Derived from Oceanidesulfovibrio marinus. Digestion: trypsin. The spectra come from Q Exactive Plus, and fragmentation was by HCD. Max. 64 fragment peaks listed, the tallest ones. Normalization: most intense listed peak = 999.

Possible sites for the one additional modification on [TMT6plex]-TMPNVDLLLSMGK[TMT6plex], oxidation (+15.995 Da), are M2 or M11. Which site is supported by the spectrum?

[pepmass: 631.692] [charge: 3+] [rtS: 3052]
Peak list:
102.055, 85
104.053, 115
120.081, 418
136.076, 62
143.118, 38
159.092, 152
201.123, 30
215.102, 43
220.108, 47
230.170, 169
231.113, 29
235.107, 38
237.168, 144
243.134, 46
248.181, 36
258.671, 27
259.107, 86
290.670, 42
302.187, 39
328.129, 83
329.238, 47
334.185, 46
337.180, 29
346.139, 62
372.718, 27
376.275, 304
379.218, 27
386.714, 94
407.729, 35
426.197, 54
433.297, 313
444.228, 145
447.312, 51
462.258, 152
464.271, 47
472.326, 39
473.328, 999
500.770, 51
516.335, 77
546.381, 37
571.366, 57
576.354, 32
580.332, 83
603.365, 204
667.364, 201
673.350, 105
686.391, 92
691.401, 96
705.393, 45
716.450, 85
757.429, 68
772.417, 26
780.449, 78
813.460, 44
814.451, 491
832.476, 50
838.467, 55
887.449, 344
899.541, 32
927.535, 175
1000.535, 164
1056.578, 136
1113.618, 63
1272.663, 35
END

Assigned site M11: [TMT6plex]-TMPNVDLLLSM[Oxidation]GK[TMT6plex]. Evidence: y4 at 667.364, b6 at 887.449 and b7 at 1000.535. Fits M11. Does not fit M2.

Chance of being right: 0.99
Assigned peaks:
- 887.45: b6
- 433.30: y2
- 376.28: y1
- 603.37: y4-CH4SO
- 667.36: y4
- 230.17: intact tag
- 1000.54: b7
- 462.26: b2
- 104.05: imm M
- 673.35: b4
- 716.45: y5-CH4SO
- 580.33: y3
- 780.45: y5
- 516.34: y3-CH4SO
- 1113.62: b8
- 426.20: internal PNVD
- 334.19: y4++
- 290.67: y3++
- 302.19: y4-CH4SO++
- 258.67: y3-CH4SO++
- 772.42: b5